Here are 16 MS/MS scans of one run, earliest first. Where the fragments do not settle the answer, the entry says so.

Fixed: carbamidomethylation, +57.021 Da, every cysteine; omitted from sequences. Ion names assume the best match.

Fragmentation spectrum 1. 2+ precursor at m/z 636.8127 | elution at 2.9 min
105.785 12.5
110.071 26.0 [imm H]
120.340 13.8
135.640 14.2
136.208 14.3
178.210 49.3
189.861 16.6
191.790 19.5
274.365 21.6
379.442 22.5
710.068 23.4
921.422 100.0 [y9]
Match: TIHPESSTSASR
Probability correct: 0.60

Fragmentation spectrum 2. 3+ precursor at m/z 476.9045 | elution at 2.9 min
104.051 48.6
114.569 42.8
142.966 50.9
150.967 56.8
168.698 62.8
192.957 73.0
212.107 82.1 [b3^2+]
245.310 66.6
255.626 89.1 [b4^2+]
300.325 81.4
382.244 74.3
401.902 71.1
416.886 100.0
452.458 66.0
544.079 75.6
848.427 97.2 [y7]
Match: REHSAFGDRPEK
Probability correct: 0.35

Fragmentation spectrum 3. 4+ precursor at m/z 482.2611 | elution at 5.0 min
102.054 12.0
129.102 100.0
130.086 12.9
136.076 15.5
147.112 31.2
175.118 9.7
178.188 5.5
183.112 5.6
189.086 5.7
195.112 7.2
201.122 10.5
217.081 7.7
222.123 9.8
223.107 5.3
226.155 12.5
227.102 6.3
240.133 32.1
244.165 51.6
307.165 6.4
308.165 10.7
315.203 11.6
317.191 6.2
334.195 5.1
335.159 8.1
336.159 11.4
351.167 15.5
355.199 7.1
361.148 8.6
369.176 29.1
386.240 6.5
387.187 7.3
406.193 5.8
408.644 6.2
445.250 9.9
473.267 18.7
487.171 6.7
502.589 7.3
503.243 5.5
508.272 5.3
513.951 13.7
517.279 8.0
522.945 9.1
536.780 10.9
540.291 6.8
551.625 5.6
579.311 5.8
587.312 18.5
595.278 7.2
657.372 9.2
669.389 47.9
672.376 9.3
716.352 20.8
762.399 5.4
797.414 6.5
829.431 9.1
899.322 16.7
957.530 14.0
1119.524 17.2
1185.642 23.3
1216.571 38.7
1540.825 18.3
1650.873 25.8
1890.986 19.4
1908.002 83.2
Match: no confident match

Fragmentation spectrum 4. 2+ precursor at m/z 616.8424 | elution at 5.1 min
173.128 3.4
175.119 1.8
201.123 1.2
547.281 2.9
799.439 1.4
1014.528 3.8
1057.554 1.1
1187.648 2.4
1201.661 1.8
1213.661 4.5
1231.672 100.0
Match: unassigned

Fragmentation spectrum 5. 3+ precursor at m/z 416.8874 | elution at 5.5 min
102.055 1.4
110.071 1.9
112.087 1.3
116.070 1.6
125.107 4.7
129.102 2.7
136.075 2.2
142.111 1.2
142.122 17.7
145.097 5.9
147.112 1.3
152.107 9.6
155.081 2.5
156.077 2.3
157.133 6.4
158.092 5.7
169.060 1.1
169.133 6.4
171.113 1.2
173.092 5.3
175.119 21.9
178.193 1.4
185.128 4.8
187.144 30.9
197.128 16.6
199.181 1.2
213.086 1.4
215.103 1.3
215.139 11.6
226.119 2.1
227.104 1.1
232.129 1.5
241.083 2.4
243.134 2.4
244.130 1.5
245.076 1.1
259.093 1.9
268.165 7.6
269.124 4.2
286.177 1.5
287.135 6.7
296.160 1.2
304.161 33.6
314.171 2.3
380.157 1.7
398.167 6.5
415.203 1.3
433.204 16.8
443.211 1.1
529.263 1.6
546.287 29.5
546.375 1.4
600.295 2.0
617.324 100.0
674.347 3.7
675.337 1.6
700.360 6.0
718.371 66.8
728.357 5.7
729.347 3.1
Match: unknown

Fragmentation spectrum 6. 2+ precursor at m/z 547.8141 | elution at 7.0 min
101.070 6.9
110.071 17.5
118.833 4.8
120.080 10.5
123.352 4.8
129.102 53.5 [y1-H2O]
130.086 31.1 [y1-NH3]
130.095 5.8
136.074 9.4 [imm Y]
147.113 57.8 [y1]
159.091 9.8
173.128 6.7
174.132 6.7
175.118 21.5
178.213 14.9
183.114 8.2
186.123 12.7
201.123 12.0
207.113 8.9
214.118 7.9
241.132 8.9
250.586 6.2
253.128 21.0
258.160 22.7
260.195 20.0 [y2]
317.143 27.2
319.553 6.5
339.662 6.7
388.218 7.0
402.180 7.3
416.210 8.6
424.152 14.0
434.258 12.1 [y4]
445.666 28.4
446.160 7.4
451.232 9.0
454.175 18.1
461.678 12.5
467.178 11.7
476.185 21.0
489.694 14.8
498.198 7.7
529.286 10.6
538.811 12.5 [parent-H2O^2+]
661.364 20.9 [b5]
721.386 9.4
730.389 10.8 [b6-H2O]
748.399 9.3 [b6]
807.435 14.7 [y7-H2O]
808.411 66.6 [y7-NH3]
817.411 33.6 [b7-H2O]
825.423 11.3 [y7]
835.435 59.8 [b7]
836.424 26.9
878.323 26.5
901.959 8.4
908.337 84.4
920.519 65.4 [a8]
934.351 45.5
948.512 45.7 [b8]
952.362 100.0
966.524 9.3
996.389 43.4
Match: LRDYISSLK
Probability correct: 0.80

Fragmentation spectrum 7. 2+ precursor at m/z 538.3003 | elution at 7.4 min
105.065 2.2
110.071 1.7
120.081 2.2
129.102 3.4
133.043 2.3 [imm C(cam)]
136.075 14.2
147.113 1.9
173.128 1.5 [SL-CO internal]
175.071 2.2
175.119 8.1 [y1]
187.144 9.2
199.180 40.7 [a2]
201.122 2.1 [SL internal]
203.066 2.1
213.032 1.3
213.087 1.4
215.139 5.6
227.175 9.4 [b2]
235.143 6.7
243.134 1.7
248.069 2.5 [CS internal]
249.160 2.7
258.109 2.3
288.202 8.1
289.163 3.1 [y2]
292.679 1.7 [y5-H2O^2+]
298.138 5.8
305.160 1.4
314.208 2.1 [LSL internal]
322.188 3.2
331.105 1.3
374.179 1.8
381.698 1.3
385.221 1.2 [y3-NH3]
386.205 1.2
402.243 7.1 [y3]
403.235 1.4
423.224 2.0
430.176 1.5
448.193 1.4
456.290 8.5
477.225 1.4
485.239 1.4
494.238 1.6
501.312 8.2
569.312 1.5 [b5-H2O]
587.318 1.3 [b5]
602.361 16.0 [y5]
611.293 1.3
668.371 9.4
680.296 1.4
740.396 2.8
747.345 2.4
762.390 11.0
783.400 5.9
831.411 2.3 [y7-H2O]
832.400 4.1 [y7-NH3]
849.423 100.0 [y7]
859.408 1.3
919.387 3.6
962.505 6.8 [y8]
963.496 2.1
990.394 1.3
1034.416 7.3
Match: LICSLSLNR
Probability correct: 0.55
Alternative assignments: LISCLSLNR (0.40)
Two adjacent residues could be the other way round.

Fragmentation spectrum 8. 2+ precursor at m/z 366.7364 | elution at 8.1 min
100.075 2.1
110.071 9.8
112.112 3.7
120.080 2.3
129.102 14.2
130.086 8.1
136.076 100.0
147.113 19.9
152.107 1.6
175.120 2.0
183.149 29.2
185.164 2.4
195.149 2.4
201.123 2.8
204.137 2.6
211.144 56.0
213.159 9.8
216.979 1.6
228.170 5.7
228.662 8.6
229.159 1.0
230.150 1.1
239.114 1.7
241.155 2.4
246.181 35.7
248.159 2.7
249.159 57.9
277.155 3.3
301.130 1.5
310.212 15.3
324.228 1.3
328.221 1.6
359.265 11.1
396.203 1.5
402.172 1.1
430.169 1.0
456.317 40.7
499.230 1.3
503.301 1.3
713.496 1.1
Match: none found

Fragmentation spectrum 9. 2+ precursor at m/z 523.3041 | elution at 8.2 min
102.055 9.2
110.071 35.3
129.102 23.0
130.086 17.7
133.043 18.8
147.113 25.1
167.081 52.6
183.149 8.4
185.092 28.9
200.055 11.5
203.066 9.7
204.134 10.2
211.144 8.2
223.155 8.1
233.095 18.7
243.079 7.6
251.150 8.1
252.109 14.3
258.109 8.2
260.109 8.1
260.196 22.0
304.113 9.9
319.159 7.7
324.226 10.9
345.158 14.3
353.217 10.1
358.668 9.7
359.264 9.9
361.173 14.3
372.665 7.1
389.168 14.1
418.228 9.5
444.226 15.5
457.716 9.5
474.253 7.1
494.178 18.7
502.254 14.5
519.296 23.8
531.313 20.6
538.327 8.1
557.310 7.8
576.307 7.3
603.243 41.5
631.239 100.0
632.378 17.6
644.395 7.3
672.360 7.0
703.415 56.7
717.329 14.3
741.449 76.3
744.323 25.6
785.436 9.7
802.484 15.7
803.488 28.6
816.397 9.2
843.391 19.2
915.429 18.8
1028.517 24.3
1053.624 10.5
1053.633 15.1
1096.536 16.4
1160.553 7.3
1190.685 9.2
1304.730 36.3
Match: no reliable match
A peptide near this m/z would explain some peaks: EMGGHHIVALCVLK/3 at m/z 521.94, with y1 147.113, y2 260.196, y3 359.264, y4 519.296, y5 632.378, y6 703.415, y7 802.484

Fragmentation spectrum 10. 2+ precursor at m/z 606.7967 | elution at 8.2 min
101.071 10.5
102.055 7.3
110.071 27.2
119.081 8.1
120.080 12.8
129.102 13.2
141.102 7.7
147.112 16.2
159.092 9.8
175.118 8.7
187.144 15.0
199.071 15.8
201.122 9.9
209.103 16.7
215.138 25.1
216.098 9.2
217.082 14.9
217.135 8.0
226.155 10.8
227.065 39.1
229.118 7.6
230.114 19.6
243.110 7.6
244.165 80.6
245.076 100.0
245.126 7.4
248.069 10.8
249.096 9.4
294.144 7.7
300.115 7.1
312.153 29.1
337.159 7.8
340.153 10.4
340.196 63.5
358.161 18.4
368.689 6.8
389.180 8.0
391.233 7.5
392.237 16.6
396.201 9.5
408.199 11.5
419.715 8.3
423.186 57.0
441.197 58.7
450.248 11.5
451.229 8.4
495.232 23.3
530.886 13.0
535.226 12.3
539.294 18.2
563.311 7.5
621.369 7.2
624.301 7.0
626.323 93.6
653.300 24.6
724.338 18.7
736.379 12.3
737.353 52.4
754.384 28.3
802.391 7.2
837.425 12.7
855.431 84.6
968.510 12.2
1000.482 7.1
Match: no peptide assigned

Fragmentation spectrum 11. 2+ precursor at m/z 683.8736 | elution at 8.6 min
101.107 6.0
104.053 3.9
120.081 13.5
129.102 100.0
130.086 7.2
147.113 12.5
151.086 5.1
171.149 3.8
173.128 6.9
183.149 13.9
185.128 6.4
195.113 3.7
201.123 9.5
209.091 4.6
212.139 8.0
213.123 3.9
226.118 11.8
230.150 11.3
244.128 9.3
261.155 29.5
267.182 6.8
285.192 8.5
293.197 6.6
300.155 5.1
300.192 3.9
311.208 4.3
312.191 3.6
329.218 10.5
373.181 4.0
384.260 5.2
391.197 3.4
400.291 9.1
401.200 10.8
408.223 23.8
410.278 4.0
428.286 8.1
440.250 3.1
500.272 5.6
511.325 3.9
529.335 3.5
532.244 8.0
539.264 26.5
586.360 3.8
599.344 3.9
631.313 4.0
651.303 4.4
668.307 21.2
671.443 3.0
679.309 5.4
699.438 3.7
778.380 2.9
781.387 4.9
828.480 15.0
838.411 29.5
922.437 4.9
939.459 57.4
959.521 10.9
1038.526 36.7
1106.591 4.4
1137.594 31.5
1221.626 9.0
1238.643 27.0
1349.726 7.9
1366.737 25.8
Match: unassigned

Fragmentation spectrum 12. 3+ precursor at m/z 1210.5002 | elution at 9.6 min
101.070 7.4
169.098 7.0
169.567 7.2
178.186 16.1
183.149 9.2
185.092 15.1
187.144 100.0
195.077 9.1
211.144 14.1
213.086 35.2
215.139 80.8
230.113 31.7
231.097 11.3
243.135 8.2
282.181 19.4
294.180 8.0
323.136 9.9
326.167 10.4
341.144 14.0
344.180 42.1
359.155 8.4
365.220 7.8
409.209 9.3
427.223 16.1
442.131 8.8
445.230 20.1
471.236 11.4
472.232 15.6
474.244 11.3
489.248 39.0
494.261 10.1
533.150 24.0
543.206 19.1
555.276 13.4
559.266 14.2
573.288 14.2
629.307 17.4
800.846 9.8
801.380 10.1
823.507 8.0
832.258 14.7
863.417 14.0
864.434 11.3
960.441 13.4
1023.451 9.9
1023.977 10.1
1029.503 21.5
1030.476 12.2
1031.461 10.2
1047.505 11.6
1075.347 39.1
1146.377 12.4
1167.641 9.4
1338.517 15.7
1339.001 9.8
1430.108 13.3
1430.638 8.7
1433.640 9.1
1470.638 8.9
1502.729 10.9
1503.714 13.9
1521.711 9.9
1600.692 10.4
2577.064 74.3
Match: no peptide assigned

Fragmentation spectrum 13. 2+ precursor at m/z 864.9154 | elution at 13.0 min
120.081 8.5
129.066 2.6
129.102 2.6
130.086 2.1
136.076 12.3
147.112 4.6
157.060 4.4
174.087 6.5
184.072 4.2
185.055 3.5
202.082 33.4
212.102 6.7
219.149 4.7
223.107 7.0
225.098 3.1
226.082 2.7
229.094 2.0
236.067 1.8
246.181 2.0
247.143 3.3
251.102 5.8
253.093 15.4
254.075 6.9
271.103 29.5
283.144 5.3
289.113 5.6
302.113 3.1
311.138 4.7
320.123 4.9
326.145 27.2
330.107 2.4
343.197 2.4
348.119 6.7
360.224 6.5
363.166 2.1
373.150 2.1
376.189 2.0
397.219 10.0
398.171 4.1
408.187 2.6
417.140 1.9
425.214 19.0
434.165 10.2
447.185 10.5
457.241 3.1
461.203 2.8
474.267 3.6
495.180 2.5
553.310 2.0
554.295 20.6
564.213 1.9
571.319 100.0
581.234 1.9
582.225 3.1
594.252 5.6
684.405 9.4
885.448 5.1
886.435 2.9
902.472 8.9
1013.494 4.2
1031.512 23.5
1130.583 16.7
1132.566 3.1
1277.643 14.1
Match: unidentified

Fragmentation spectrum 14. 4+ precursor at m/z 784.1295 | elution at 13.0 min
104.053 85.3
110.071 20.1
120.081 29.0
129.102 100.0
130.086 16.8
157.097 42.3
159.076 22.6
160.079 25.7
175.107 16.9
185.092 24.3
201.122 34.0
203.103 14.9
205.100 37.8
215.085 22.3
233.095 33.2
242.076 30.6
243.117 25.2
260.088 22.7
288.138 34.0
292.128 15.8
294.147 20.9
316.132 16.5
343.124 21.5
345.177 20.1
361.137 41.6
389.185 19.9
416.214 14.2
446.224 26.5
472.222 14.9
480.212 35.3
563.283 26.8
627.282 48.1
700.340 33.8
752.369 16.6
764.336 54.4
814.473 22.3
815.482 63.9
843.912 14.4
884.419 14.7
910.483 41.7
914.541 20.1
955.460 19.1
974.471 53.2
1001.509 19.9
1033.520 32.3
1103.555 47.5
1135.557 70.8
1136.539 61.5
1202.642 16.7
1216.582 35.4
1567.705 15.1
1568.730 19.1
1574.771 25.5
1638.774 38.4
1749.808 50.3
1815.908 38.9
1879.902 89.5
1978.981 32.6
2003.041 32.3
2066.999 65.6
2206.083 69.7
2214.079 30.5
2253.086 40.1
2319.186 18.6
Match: no reliable match

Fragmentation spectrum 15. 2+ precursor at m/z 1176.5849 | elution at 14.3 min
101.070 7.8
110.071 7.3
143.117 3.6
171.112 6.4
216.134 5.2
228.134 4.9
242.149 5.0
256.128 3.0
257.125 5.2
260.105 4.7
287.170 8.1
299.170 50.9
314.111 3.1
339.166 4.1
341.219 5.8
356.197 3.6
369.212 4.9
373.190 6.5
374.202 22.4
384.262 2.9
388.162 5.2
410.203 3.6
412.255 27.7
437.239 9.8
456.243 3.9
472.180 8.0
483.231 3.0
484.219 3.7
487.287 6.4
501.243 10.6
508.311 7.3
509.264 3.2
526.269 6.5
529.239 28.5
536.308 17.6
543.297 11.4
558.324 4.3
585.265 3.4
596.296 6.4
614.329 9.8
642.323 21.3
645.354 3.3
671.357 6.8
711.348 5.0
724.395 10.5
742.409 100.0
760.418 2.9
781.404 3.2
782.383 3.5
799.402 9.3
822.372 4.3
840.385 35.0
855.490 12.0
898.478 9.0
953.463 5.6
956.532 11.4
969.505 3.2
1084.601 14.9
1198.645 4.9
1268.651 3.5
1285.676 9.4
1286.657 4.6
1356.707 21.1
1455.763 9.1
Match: not identified

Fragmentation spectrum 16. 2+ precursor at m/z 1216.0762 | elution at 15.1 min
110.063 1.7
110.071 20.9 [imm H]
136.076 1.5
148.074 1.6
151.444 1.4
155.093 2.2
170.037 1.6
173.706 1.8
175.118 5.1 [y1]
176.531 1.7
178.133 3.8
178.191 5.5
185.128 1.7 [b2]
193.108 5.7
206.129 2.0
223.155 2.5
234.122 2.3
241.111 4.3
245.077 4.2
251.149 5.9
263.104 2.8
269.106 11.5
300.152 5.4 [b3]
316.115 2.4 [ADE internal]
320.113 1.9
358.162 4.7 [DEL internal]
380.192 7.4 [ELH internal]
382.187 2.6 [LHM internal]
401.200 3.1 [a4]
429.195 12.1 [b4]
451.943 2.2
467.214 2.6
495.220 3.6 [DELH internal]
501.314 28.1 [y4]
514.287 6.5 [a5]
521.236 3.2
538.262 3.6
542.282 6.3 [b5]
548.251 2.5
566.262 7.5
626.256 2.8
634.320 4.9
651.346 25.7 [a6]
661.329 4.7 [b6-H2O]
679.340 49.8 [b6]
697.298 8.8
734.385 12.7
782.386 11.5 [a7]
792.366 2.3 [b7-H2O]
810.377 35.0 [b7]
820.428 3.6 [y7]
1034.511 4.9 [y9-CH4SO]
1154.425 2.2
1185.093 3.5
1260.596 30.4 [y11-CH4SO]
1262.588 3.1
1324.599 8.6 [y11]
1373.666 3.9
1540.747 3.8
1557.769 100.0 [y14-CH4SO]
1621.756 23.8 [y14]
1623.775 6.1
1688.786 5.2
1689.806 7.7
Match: LADELHMPSLPEMM(ox)FGDNVLR
Probability correct: 0.50
Alternative assignments: LADELHMPSLPEM(ox)MFGDNVLR (0.45)
The peaks do not settle the modification site.

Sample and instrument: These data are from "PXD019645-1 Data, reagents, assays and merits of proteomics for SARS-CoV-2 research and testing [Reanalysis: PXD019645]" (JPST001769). Digestion was done with trypsin. Acquisition was done on Orbitrap Fusion Lumos.